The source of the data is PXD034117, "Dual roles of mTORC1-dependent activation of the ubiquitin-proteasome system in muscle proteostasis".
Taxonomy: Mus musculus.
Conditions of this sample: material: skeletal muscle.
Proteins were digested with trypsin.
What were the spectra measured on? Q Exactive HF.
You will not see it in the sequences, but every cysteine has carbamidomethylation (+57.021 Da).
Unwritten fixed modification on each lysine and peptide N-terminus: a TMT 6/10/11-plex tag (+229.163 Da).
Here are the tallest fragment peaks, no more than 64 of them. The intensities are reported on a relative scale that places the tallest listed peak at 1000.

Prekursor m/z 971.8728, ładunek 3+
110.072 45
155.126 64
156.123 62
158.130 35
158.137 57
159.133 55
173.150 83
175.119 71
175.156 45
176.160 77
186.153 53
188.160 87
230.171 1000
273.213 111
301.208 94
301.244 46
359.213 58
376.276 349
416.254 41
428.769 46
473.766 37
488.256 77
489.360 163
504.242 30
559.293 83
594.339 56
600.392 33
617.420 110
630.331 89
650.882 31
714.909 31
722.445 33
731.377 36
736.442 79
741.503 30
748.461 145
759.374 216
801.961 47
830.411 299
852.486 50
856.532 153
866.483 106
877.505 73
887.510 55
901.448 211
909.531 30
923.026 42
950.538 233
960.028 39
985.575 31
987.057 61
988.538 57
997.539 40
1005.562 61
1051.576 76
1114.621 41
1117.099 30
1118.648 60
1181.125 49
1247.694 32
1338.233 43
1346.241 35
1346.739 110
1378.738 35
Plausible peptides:
#1 AM(+15.99)KDEEKMELQEMQLK (80%)
#2 AMKDEEKM(+15.99)ELQEMQLK (15%)
Localization is not certain.
Protein's organism: Mus musculus
Measured neutral mass: 2912.597 Da
Marked peaks, taking the likeliest candidate: 230.171 = tag ion, 273.213 = a1, 301.208 = b1, 376.276 = y1, 489.360 = y2, 600.392 = y3-NH3, 617.420 = y3, 731.377 = KDEE internal, 741.503 = b3-CH4SO, 748.461 = y4, 856.532 = b4-CH4SO, 877.505 = y5, 950.538 = prec-CH4SO^3+, 985.575 = b5-CH4SO, 988.538 = y6-NH3, 997.539 = y12^2+, 1005.562 = y6, 1114.621 = b6-CH4SO, 1118.648 = y7, 1247.694 = y8, 1378.738 = y9